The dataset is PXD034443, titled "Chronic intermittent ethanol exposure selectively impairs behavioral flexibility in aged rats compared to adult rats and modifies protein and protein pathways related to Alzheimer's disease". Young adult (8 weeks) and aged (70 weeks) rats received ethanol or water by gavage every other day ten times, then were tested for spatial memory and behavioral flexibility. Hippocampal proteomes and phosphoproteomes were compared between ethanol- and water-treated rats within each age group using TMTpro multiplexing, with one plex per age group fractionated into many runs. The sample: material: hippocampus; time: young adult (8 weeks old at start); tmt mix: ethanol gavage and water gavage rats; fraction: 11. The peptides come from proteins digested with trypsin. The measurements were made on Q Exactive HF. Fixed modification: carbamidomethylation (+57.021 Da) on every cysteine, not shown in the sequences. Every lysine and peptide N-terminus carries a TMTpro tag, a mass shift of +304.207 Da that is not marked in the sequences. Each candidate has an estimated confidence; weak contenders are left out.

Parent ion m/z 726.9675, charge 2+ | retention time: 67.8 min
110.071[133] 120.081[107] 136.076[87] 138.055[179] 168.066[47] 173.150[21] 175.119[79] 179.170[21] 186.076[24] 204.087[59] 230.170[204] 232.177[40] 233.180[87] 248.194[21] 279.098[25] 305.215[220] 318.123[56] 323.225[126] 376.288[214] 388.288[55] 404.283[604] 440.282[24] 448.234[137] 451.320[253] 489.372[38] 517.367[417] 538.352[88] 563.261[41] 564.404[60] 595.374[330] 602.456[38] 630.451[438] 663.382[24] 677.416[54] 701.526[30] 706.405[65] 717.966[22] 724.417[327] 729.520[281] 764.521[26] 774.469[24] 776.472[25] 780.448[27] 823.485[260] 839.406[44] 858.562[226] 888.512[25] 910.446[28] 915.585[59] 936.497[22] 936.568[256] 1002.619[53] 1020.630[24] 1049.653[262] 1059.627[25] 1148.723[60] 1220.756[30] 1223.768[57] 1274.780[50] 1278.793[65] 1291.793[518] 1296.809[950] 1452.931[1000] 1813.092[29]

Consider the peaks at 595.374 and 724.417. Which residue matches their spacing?
For a gap of 129.043, the match is glutamate (E), with residue mass 129.043.

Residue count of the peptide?
8 residues.

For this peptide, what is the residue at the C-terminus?
K, lysine.

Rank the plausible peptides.
VILVEGSK [99%]

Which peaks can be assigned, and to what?
451.320,y1 +K
538.352,y2 +S
595.374,y3 +G
724.417,y4 +E
823.485,y5 +V
936.568,y6 +L
1049.653,y7 +I
404.283,b1 +V
517.367,b2 +I
630.451,b3 +L
729.520,b4 +V
858.562,b5 +E
915.585,b6 +G
1002.619,b7 +S
706.405,y4-H2O
376.288,a1
489.372,a2
602.456,a3
701.526,a4
717.966,prec-H2O++
1452.931,prec
305.215,whole tag

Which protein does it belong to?
Amine oxidase (Ppox, D3ZVN7), residues 30 to 37.

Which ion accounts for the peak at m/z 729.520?
m/z 729.520 corresponds to b4, i.e. the first 4 residues (VILV), charge 1+.